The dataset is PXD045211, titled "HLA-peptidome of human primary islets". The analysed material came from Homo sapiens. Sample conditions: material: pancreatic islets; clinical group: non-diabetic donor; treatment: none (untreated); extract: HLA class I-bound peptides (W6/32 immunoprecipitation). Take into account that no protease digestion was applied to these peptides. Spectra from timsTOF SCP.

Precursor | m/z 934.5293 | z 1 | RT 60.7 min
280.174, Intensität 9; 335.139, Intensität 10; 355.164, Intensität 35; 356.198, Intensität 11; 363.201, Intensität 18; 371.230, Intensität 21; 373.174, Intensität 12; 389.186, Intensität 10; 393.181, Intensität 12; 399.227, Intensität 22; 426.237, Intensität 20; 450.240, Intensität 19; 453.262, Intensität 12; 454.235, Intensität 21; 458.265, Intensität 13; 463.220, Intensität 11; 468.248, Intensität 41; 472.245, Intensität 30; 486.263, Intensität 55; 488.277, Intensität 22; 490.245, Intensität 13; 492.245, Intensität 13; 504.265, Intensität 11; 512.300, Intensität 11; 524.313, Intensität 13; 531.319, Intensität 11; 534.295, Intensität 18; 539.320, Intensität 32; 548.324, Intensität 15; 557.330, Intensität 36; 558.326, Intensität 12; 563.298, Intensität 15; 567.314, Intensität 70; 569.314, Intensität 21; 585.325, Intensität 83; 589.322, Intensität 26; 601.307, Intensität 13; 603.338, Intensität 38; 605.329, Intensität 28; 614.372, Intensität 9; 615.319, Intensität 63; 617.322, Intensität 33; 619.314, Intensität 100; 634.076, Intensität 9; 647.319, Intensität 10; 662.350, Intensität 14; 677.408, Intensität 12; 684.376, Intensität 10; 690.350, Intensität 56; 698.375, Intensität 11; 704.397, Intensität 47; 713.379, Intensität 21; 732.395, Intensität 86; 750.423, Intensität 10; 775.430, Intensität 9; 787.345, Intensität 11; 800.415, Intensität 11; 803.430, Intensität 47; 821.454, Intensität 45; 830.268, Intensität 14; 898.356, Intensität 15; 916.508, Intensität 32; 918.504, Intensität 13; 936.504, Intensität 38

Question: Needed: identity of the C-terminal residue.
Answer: L/I, leucine or isoleucine.

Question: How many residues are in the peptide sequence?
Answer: Peptide length = 9 residues.

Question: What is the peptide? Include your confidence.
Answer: IPTSSVFAL (confidence 0.99)

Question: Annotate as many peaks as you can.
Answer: a4 at 371.230, int. PTSS at 373.174, b4 at 399.227, a5 at 458.265, b5-H2O at 468.248, int. PTSSV at 472.245, b5 at 486.263, a6 at 557.330, a6 isotope at 558.326, b6-H2O at 567.314, b6 at 585.325, y6-H2O at 605.329, int. PTSSVF at 619.314, a7 at 704.397, b7 at 732.395, a8 at 775.430, b8 at 803.430, y8 at 821.454, parent-H2O at 916.508

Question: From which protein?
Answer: Actin-histidine N-methyltransferase (SETD3, Q86TU7), residues 362 to 370.